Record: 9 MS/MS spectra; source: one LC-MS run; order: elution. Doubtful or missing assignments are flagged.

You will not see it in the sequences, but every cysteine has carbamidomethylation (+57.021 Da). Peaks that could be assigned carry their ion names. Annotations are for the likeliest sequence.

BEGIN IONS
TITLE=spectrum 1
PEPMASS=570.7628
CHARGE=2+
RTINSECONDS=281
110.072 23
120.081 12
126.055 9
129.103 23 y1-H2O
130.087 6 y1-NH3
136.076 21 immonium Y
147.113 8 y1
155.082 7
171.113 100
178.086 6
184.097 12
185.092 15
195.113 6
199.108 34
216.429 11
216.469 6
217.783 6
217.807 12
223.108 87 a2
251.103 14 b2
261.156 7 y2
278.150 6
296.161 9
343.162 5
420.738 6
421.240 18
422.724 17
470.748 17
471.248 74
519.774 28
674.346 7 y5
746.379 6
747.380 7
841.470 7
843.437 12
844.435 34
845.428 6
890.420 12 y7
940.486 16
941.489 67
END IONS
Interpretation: SYTDANK(succ)NK, 0.75
Measured neutral mass: 1139.511 Da

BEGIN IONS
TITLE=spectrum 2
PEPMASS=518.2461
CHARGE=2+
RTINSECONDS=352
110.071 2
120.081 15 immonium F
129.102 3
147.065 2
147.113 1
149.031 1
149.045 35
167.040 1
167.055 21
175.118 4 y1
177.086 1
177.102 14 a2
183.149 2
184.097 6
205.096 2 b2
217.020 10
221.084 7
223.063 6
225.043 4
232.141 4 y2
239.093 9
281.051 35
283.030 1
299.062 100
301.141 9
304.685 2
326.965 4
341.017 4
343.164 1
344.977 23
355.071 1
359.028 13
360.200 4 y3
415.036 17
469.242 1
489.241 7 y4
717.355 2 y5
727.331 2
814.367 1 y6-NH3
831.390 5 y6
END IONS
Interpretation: GFNK(succ)EQGR, 0.75
Measured neutral mass: 1034.478 Da

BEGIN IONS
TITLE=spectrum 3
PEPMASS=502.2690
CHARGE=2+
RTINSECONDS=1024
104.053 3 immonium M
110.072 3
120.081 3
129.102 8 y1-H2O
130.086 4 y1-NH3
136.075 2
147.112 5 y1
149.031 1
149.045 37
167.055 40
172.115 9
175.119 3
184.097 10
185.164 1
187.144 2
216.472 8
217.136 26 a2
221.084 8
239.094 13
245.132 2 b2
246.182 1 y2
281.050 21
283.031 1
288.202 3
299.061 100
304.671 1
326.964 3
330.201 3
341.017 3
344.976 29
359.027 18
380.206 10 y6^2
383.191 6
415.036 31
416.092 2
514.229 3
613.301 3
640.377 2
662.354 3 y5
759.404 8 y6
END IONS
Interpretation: MIPGK(succ)MVK, 0.40
Measured neutral mass: 1002.523 Da

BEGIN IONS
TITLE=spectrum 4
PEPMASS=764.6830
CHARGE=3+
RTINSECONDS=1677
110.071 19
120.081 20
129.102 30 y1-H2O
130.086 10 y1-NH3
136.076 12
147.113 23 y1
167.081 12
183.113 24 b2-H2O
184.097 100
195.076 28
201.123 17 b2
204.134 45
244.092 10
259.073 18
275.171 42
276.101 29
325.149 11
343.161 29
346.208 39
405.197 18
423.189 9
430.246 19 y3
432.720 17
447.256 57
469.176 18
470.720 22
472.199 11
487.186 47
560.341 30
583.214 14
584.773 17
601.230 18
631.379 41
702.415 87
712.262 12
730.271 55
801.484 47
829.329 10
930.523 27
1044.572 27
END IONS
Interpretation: VTLAAN(deam)GK(succ)SADCSVEEEPWK, 0.30
Measured neutral mass: 2291.027 Da

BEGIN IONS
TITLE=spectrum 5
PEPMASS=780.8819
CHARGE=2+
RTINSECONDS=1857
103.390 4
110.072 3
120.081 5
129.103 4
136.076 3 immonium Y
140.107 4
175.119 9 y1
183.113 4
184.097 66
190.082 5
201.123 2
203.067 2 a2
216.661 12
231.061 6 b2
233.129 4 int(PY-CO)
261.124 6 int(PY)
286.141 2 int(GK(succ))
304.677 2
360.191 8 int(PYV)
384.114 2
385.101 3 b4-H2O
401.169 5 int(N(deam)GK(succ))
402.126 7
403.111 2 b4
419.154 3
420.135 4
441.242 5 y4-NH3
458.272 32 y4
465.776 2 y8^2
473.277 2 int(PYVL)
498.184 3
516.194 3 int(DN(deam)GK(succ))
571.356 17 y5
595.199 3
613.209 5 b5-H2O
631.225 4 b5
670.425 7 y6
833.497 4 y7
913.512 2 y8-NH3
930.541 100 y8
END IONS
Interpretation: DDN(deam)GK(succ)PYVLPSVR, 0.90
PTMs: deamidation on N3 and succinylation on K5; Intensity explained: 64%; Measured neutral mass: 1559.749 Da; Order taken from the database: N3-G4, P10-V12

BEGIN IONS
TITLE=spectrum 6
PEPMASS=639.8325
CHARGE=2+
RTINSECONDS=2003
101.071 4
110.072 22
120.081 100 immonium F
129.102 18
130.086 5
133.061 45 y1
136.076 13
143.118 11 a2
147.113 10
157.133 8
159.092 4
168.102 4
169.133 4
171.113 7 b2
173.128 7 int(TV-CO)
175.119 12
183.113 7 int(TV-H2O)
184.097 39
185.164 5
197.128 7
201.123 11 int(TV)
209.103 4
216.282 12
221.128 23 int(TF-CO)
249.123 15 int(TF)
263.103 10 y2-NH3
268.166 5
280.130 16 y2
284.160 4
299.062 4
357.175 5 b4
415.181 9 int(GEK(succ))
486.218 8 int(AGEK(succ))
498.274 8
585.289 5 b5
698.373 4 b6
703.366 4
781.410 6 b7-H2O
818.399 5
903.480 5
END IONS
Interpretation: VAGEK(succ)ITVTFN, 0.90
PTMs: succinylation on K5; Intensity explained: 58%; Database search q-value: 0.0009; Measured neutral mass: 1277.650 Da; Order taken from the database: V1-A2, G3-E4, T7-T9

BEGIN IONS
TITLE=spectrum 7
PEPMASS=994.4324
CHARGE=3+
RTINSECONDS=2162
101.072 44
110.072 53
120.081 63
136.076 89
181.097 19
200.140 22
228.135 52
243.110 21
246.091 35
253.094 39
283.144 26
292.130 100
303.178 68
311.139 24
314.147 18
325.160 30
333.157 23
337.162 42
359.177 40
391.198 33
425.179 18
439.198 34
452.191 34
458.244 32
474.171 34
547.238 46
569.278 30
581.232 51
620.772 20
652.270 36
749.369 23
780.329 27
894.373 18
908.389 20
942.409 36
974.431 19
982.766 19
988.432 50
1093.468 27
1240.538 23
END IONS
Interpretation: no confident match
Measured neutral mass: 2980.275 Da

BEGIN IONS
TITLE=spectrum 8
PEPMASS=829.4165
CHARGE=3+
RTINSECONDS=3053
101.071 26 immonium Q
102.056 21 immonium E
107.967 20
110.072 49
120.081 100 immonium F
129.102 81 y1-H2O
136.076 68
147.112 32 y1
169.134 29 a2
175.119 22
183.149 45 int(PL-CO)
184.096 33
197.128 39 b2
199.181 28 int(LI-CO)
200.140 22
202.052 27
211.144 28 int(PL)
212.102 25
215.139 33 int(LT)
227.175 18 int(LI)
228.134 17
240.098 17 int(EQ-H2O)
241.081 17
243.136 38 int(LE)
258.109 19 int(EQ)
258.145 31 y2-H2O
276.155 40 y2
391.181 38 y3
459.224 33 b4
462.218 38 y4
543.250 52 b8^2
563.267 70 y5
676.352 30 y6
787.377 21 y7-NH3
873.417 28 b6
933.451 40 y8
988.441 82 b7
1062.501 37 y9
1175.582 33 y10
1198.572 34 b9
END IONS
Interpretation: PVFDWK(succ)DPLILEEQLTADEK, 0.90
PTMs: succinylation on K6; Intensity explained: 79%; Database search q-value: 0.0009; Measured neutral mass: 2485.228 Da; Order taken from the database: P1-V2, F3-D4, W5-K6, E13-Q14

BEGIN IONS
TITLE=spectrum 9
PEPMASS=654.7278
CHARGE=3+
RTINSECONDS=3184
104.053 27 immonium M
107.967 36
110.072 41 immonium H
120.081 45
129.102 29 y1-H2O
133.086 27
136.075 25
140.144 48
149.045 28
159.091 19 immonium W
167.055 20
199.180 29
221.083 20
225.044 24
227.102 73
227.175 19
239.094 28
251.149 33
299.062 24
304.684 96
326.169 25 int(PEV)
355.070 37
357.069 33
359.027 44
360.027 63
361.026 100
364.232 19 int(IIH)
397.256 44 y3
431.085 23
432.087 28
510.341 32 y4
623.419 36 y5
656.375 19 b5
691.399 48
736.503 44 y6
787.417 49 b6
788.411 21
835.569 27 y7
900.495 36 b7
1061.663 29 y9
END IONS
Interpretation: KLDLWMLPEVLIIHLK selected as M+1, 0.99
PTMs: none; Intensity explained: 33%; Measured neutral mass: 1961.162 Da (M+1 peak); Order taken from the database: K1-W5, P8-E9, H14-K16

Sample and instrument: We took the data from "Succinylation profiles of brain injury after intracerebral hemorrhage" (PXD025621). The sample under study is from Mus musculus. Brain tissue lysed in urea buffer with nicotinamide and trichostatin A, trypsin-digested, succinyllysine peptides enriched with antibody beads, C18 ZipTip desalting; EASY-nLC 1200 reverse-phase gradient, Q Exactive HF(-X) data-dependent HCD, label-free quantification. Experimental condition: strain: C57BL/6; material: brain tissue; treatment: sham (saline injection); time: 3 days after surgery; extract: succinyllysine-enriched peptides. Protein digestion was performed with trypsin. Run on Q Exactive HF, fragmented with HCD.